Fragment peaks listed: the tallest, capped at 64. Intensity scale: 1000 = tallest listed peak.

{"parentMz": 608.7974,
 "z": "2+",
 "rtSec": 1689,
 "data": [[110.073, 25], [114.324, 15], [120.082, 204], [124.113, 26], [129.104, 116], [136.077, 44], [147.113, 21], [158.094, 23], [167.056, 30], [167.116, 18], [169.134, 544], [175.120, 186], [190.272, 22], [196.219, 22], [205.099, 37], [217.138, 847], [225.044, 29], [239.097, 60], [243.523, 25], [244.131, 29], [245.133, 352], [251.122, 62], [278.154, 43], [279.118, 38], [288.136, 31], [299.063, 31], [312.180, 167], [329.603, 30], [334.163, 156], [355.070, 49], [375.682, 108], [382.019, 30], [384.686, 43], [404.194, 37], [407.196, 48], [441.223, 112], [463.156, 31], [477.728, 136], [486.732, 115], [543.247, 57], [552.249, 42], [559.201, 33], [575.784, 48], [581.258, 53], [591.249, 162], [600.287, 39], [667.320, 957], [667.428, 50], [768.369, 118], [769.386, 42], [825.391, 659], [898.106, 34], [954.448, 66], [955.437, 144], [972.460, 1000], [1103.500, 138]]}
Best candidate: IMFGTPQ(deam)EHR
Probability: 99%
Modifications: deamidation on Q7
Monoisotopic mass: 1215.5706 Da
Mass error: +7.9 ppm
Backbone bonds with an ion: 8 of 9
Source protein: Nuclear receptor coactivator 5 (NCOA5, Q9HCD5)
Order not shown by the fragments: P6-Q7
Fragment ions:
175.120  y1
312.180  y2
441.223  y3
667.320  y5
334.163  y5^2+
768.369  y6
384.686  y6^2+
825.391  y7
972.460  y8
486.732  y8^2+
1103.500  y9
552.249  y9^2+
245.133  b2
158.094  y1-NH3
375.682  y6-H2O^2+
404.194  y7-H2O^2+
954.448  y8-H2O
955.437  y8-NH3
477.728  y8-H2O^2+
543.247  y9-H2O^2+
217.138  a2
600.287  parent-NH3^2+
205.099  internal-FG
251.122  internal-MF-CO
279.118  internal-MF
110.073  immonium H
120.082  immonium F

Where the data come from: The sample analysed here came from Homo sapiens. Fragmentation: HCD.